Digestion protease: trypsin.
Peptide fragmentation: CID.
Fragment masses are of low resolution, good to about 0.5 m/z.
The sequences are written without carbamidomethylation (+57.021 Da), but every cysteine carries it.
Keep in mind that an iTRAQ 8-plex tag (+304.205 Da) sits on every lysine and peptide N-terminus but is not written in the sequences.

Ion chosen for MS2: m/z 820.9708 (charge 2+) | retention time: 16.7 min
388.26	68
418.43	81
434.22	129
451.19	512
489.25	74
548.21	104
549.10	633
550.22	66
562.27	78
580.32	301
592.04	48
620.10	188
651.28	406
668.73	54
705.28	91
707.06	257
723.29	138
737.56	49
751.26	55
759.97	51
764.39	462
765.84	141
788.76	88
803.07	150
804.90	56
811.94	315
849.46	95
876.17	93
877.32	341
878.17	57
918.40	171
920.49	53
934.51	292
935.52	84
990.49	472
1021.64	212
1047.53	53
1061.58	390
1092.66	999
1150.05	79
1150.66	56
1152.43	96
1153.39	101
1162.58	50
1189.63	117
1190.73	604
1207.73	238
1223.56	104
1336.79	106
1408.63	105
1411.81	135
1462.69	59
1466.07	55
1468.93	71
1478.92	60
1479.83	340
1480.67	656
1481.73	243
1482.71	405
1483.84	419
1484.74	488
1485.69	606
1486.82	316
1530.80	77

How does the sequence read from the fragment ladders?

The precursor sits at m/z 820.9708 with charge 2+, so the neutral mass is 1639.927 Da.

For the y series, read from the C-terminus and start from water plus a proton (19.018):
y1 451.19: +432.17 = K(+304.21)
y2 580.32: +129.13 = E
y3 651.28: +70.96 = A
y? 934.51: +283.23 = a gap (could be P + W, in either order)
y? 1021.64: +87.13 = S
y? 1092.66: +71.02 = A
y? 1207.73: +115.07 = D
Last y ion to MH+: 433.20 = E with the terminal +304.21

In the b series, reading runs from the N-terminus and begins at a proton (1.007):
b1 434.22: +433.21 = E with the terminal +304.21
b2 549.10: +114.88 = D
b3 620.10: +71.00 = A
b4 707.06: +86.96 = S
b? 990.49: +283.43 = a gap (could be P + W, in either order)
b? 1061.58: +71.09 = A
b? 1190.73: +129.15 = E
MH+ minus water minus the last b ion: 432.19 = K(+304.21)

Putting the steps together: EDAS[283.43 Da]AEK. This is not a full sequence.

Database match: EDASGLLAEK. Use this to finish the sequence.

283.43 Da is GLL, whose residues add up to 283.190.
Its calculated mass is 1639.924 Da, and the precursor gives 1639.927.

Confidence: 0.99
Assigned peaks: b1 at 434.22 | y1 at 451.19 | b2 at 549.10 | b2 isotope at 550.22 | y2-H2O at 562.27 | y2 at 580.32 | b3 at 620.10 | y3 at 651.28 | b4 at 707.06 | y4 or b5 at 764.39 | precursor-H2O++ at 811.94 | a6 at 849.46 | y5 or b6 at 877.32 | y6 at 934.51 | y6 isotope at 935.52 | b7 at 990.49 | y7 at 1021.64 | b8 at 1061.58 | y8 at 1092.66 | a9 at 1162.58 | y9-H2O at 1189.63 | b9 at 1190.73 | y9 at 1207.73